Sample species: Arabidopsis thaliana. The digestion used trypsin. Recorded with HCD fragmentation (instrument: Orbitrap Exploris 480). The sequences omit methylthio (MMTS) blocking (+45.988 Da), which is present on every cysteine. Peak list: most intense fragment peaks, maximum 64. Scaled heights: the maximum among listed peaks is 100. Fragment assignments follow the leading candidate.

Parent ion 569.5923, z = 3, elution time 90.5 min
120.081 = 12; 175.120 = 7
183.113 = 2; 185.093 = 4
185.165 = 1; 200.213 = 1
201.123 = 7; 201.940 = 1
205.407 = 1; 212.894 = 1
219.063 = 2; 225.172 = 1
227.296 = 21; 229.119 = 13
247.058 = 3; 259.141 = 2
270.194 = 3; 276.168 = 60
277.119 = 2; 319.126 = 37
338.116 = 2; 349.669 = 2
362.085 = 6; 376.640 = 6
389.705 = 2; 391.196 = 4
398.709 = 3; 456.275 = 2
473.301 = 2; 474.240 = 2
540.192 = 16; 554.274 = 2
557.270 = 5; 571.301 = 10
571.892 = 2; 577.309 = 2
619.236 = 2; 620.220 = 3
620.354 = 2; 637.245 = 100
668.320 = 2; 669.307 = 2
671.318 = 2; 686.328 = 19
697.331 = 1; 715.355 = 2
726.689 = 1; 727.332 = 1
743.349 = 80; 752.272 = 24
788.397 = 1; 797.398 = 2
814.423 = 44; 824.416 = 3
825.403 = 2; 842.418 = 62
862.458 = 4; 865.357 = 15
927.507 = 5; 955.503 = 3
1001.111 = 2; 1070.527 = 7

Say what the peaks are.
{"175.120": "y1 +R", "276.168": "y2 +T", "391.196": "y3 +D", "540.192": "y4 +C", "637.245": "y5 +P", "319.126": "y5^2", "752.272": "y6 +D", "376.640": "y6^2", "865.357": "y7 +I", "270.194": "b2 +RL", "456.275": "b3 +W", "571.301": "b4 +D", "686.328": "b5 +D", "743.349": "b6 +G", "842.418": "b7 +V", "955.503": "b8 +I", "1070.527": "b9 +D", "259.141": "y2-NH3", "619.236": "y5-H2O", "620.220": "y5-NH3", "554.274": "b4-NH3", "668.320": "b5-H2O", "669.307": "b5-NH3", "715.355": "a6", "814.423": "a7", "927.507": "a8", "201.123": "int ID-CO", "219.063": "int PC-CO", "229.119": "int ID", "247.058": "int PC", "362.085": "int DPC"}

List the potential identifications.
1. RLWDDGVIDPCDTR [0.99]

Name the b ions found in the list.
b2, b3, b4, b5, b6, b7, b8 and b9.

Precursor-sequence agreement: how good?
Using the theoretical m/z of 569.5924, one obtains an error of -0.1 ppm.

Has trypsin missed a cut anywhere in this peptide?
Yes, 1; the enzyme did not cut after R1.